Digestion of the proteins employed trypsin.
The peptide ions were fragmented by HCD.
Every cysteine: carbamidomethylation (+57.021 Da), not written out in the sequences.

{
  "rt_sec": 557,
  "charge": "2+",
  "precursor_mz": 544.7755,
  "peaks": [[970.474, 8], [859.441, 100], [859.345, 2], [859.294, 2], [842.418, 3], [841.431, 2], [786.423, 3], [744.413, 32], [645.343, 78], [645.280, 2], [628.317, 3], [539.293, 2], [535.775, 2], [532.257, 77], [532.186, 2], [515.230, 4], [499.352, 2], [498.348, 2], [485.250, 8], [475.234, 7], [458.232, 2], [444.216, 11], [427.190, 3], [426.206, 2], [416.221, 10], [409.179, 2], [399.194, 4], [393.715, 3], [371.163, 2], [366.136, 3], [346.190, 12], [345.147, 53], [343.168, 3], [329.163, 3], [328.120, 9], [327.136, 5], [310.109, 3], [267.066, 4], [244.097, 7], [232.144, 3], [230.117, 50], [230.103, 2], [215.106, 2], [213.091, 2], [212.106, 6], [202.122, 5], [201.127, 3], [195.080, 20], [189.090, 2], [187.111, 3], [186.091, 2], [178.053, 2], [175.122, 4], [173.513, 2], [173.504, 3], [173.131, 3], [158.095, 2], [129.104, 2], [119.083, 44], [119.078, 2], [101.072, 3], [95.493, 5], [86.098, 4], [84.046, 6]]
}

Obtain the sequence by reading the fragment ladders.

Precursor at m/z 544.7755 and 2+, hence neutral mass 1087.536 Da.

y series, C-terminal residue first, counted from water plus a proton (19.018):
y1 175.122: +156.104 = R
y2 232.144: +57.022 = G
y3 346.190: +114.046 = N
y4 475.234: +129.044 = E
y5 532.257: +57.023 = G
y6 645.343: +113.086 = L/I
y7 744.413: +99.070 = V
y8 859.441: +115.028 = D
Spacing between the final y ion and MH+: 229.10 = a gap that may be Q + T (this step gives no order)

Beginning at a proton (1.007), read the b ions from the N-terminus:
b2 230.117: +229.110 = a gap that may be Q + T (this step gives no order)
b3 345.147: +115.030 = D
b4 444.216: +99.069 = V

Sequence with mass gaps: <229.110>DVLGENGR. Any L could be I.

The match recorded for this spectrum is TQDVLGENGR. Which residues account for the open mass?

Gap 229.110 -> TQ (229.106)
Calculated mass 1087.526 Da; observed 1087.536 Da.

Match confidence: 99%
Fragment assignments:
immonium E-H2O	84.05
immonium L/I	86.10
immonium Q	101.07
y1-NH3+	158.10
y1+	175.12
DV-CO internal	187.11
a2+	202.12
b2-H2O+	212.11
b2-NH3+	213.09
DV internal	215.11
b2+	230.12
y2+	232.14
QD internal	244.10
b3-H2O+	327.14
b3-NH3+	328.12
y3-NH3+	329.16
QDV internal	343.17
b3+	345.15
y3+	346.19
a4+	416.22
b4-H2O+	426.21
b4-NH3+	427.19
b4+	444.22
y4+	475.23
y9-H2O++	485.25
y5-NH3+	515.23
y5+	532.26
prec-H2O++	535.78
b5-H2O+	539.29
y6-NH3+	628.32
y6+	645.34
y7+	744.41
y8-H2O+	841.43
y8-NH3+	842.42
y8+	859.44
y9-NH3+	970.47